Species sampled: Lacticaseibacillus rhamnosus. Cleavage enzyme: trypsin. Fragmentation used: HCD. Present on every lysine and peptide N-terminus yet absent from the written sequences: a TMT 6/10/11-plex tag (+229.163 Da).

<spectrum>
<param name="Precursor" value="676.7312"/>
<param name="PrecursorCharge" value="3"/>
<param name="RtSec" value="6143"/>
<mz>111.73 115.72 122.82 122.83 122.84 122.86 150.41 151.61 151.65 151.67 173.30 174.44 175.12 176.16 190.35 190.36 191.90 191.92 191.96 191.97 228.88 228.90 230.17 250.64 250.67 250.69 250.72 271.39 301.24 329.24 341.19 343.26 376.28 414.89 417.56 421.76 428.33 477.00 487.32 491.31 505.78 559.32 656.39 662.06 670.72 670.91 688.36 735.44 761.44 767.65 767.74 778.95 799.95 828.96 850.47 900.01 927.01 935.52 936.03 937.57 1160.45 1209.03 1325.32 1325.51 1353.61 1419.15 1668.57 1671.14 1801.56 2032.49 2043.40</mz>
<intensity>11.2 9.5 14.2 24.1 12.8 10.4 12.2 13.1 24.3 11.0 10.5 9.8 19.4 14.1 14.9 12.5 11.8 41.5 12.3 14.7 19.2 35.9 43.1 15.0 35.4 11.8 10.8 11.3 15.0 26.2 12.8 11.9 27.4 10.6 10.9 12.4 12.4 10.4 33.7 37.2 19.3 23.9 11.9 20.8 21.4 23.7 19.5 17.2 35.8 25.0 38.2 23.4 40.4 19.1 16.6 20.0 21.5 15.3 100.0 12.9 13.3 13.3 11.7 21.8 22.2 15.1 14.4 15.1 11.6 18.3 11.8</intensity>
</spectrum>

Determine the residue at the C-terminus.
R, arginine.

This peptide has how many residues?
Number of residues: 14.

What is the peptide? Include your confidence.
VTPEVLKDESPLSR
Confidence in the match: 0.99
Also possible: none close

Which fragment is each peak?
175.12 y1 +R
559.32 y5
688.36 y6 +E
799.95 y12(2+)
850.47 y13(2+) +T
329.24 b1 +V
656.39 b4 +TPE
670.91 b8(2+)
735.44 b9(2+) +E
778.95 b10(2+) +S
301.24 a1
670.72 precursor-H2O(3+)
230.17 cleaved tag

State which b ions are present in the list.
b1, b4, b8, b9 and b10.